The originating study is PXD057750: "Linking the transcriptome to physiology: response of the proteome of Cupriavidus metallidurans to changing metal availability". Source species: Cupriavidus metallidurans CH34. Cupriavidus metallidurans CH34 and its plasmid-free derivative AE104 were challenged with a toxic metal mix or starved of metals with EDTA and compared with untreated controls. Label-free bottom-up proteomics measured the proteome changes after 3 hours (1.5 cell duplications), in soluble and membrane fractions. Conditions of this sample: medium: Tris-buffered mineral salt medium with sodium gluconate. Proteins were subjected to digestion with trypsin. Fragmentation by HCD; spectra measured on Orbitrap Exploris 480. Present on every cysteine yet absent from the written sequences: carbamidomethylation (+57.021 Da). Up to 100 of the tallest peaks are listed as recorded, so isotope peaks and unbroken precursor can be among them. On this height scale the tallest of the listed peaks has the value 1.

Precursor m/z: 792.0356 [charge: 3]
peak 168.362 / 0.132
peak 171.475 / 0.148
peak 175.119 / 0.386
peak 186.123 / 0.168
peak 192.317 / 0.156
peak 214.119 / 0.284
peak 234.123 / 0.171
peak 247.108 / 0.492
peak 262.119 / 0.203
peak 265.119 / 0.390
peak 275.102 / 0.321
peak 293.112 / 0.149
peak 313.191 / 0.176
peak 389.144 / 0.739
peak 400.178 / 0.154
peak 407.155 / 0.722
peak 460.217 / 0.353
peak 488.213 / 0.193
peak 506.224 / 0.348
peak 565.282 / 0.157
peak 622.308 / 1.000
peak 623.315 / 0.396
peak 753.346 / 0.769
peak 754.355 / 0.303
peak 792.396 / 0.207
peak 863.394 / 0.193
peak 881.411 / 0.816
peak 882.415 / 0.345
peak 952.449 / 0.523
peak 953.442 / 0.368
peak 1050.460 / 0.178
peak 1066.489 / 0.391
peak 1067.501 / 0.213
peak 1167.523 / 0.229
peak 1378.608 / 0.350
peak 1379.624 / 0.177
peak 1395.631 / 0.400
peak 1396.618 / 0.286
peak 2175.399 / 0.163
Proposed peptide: EYNVVNFLGGNTNAQMGGWFR
Certainty: very strong, 99%
Also possible: n/a
Elemental formula: C106H152N30O31S | Monoisotopic mass: 2373.0960 Da | Explained intensity: 76% | Cleavages seen: 12 of 20 | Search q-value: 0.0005 | Protein: TRAP-type mannitol/chloroaromatic compound transport system, periplasmic component (Rmet_3543, Q1LHG1) | Residues: 160-180 | Species: Cupriavidus metallidurans | Observed mass: 2373.085 Da
Peak assignments: y_1 +R at 175.119, y_4 +GWF at 565.282, y_5 +G at 622.308, y_6 +M at 753.346, y_7 +Q at 881.411, y_8 +A at 952.449, y_9 +N at 1066.489, y_10 +T at 1167.523, y_13 +GGN at 1395.631, b_2 +EY at 293.112, b_3 +N at 407.155, b_4 +V at 506.224, y_13-17 at 1378.608, b_2-18 at 275.102, b_3-18 at 389.144, b_4-18 at 488.213, a_2 at 265.119, int. NV-28 at 186.123, int. NV at 214.119, int. NF-28 at 234.123, int. NF at 262.119, y_5 13C at 623.315, y_6 13C at 754.355, y_7 13C at 882.415, y_9 13C at 1067.501